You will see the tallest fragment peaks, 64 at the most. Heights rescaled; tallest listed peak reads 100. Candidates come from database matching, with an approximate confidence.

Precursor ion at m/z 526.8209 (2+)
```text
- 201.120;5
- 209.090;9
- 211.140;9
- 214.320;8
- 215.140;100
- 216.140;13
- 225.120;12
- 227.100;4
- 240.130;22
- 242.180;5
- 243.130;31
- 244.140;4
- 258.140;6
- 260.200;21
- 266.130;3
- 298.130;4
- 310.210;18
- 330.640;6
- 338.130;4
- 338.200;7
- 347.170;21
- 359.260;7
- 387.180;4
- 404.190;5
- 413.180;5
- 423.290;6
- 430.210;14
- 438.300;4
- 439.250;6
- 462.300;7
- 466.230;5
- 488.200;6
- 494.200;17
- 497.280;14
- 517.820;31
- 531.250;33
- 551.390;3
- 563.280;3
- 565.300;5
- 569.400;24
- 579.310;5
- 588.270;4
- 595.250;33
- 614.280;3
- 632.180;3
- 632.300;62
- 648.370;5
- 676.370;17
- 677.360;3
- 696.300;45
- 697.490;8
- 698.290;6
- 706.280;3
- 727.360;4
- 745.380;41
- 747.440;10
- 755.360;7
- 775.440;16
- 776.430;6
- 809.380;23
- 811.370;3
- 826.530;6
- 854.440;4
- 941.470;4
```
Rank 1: EPEKPIVLK 0.99
Modified residues: none; Theoretical neutral mass: 1051.6277 Da; Precursor error: -0.5 ppm; Neutral mass: 1051.627 Da; Peptide ends: one end was not made by the enzyme; Residues the ladder does not order: P5-I6, L8-K9
Assigned peaks:
209.090: b2-H2O
227.100: b2
260.200: y2
310.210: int. PIV
338.130: b3-H2O
359.260: y3
423.290: int. PIVL
438.300: int. KPIV
462.300: y8++
466.230: b4-H2O
517.820: precursor-H2O++
563.280: b5-H2O
569.400: y5
676.370: b6-H2O
677.360: b6-NH3
697.490: y6
775.440: b7-H2O
776.430: b7-NH3
826.530: y7

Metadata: The sample originates from Rattus norvegicus. Proteins were cut into peptides with trypsin. Instrument for these spectra: Q Exactive HF-X.